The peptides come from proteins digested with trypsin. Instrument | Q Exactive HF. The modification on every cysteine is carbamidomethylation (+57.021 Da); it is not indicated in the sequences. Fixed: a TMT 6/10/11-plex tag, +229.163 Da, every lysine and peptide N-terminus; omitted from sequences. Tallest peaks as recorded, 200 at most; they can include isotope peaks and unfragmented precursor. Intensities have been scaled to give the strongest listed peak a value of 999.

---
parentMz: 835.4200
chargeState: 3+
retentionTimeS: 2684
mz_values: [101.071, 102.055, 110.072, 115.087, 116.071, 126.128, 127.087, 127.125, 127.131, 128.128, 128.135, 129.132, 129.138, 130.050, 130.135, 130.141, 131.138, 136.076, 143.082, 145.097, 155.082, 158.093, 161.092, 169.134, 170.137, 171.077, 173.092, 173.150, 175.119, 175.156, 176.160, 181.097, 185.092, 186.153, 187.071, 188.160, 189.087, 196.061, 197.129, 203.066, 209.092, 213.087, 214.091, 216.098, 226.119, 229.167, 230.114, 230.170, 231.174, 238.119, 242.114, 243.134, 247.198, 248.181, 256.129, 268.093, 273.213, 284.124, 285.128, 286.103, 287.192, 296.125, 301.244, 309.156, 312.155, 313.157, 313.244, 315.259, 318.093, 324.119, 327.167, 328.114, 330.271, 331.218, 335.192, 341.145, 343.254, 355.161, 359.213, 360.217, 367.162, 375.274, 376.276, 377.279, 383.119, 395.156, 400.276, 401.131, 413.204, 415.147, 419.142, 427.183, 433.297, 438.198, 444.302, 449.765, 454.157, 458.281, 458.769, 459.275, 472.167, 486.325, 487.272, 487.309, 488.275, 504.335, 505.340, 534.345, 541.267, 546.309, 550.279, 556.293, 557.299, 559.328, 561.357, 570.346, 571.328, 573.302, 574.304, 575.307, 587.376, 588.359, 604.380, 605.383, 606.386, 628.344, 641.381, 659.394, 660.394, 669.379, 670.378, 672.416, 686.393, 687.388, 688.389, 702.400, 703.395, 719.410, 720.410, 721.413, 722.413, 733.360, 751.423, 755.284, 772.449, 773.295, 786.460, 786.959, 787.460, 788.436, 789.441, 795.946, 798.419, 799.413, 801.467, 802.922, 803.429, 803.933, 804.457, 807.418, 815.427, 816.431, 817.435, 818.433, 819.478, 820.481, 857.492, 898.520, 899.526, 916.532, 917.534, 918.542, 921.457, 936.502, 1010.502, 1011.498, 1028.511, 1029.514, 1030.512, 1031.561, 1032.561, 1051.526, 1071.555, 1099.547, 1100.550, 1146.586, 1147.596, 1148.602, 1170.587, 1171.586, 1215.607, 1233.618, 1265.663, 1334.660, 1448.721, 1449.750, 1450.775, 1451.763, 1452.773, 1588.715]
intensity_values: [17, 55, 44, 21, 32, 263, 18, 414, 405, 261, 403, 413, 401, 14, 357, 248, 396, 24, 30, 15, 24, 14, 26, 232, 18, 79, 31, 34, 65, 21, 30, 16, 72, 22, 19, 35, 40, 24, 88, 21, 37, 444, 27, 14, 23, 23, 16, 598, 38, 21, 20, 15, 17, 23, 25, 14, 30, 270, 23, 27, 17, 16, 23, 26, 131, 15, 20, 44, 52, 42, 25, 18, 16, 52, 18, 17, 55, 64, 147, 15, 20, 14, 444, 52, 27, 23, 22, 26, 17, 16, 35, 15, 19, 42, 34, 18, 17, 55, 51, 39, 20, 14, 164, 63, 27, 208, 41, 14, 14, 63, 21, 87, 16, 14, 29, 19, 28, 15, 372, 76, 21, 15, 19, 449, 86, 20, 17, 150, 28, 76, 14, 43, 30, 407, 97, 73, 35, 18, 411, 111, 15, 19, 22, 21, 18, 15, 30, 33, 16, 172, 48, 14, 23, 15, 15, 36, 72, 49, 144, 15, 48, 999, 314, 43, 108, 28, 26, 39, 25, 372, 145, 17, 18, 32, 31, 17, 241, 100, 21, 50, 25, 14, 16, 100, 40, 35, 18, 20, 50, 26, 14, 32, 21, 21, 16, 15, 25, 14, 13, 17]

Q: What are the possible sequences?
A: EQSLEPDAATSDDPVDTQK
P(correct): 99%

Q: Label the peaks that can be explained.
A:
101.071	Q immonium
102.055	E immonium
115.087	internal-AA-CO
126.128	reporter
127.125	reporter
127.131	reporter
128.128	reporter
128.135	reporter
129.132	reporter
129.138	reporter
130.135	reporter
130.141	reporter
131.138	reporter
143.082	internal-AA
145.097	internal-AT-CO
155.082	internal-AT-H2O
161.092	internal-TS-CO
169.134	internal-PV-CO
170.137	internal-PV-CO isotope
171.077	internal-TS-H2O
173.092	internal-AT
185.092	internal-PD-CO
187.071	internal-DA
189.087	internal-TS
197.129	internal-PV
203.066	internal-SD
213.087	internal-PD
214.091	internal-PD isotope
216.098	internal-QS
230.114	internal-TQ
230.170	tag ion
231.174	tag ion isotope
243.134	internal-LE
284.124	internal-PDA
285.128	internal-PDA isotope
312.155	internal-DPV
313.157	internal-DPV isotope
318.093	internal-SDD
328.114	internal-DDP
331.218	a1
355.161	internal-PDAA
359.213	b1
360.217	b1 isotope
376.276	y1
377.279	y1 isotope
413.204	internal-PVDT
415.147	internal-SDDP
419.142	internal-TSDD
427.183	internal-DDPV
449.765	y6-H2O++
458.769	y6++
459.275	y6++ isotope
486.325	y2-H2O
487.272	b2
487.309	y2-NH3
488.275	b2 isotope
504.335	y2
505.340	y2 isotope
546.309	a3
556.293	b3-H2O
557.299	b3-H2O isotope
574.304	b3
575.307	b3 isotope
587.376	y3-H2O
588.359	y3-NH3
605.383	y3
606.386	y3 isotope
659.394	a4
660.394	a4 isotope
669.379	b4-H2O
670.378	b4-H2O isotope
687.388	b4
688.389	b4 isotope
702.400	y4-H2O
720.410	y4
721.413	y4 isotope
722.413	y4 2nd isotope
788.436	a5
789.441	a5 isotope
798.419	b5-H2O
801.467	y5-H2O
816.431	b5
817.435	b5 isotope
818.433	b5 2nd isotope
819.478	y5
820.481	y5 isotope
898.520	y6-H2O
899.526	y6-H2O isotope
916.532	y6
917.534	y6 isotope
918.542	y6 2nd isotope
1010.502	b7-H2O
1011.498	b7-H2O isotope
1028.511	b7
1029.514	b7 isotope
1030.512	b7 2nd isotope
1031.561	y7
1032.561	y7 isotope
1071.555	a8
1099.547	b8
1100.550	b8 isotope
1146.586	y8
1147.596	y8 isotope
1148.602	y8 2nd isotope
1170.587	b9
1171.586	b9 isotope
1215.607	y9-H2O
1233.618	y9
1334.660	y10
1588.715	b13

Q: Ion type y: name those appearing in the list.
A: y1, y2, y3, y4, y5, y6, y7, y8, y9 and y10.